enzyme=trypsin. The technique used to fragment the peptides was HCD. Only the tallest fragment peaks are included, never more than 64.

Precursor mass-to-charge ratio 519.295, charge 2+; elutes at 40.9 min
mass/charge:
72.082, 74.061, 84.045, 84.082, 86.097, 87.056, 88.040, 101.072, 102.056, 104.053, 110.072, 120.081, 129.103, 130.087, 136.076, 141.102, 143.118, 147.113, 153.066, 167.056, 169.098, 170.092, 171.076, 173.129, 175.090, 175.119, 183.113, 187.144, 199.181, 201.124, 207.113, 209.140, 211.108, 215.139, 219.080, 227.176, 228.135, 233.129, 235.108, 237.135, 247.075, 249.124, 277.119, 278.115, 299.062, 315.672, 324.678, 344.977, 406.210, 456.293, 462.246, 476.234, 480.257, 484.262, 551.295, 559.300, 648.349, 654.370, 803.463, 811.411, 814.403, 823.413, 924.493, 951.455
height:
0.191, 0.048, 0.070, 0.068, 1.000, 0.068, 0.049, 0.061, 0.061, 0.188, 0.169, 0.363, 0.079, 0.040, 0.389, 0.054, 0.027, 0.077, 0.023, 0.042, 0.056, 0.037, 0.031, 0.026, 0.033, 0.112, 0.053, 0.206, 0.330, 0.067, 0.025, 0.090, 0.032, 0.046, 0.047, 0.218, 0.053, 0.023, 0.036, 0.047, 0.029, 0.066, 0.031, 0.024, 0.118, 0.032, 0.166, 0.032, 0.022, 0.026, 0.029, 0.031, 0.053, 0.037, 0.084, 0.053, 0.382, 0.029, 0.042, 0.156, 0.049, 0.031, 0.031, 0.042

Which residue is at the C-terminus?
Arginine, written R.

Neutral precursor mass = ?
Take the m/z, subtract 1.00728, multiply what remains by 2, and you get 1036.575 Da.

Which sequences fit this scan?
ILYPATFGR
Match confidence: 99%

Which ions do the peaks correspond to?
imm L/I at 86.10 | imm Y at 136.08 | y6 at 648.35 | imm F at 120.08 | a2 at 199.18 | b2 at 227.18 | y6++ at 324.68 | y7 at 811.41 | y1 at 175.12 | y5 at 551.30 | internal-TF at 249.12 | internal-PA at 169.10 | internal-PA-CO at 141.10 | y4 at 480.26 | imm T at 74.06 | y6-H2O++ at 315.67 | y8 at 924.49 | y4-H2O at 462.25 | y7++ at 406.21

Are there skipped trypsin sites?
None present.

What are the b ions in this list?
b2.

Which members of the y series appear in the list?
y1, y4, y5, y6, y7 and y8.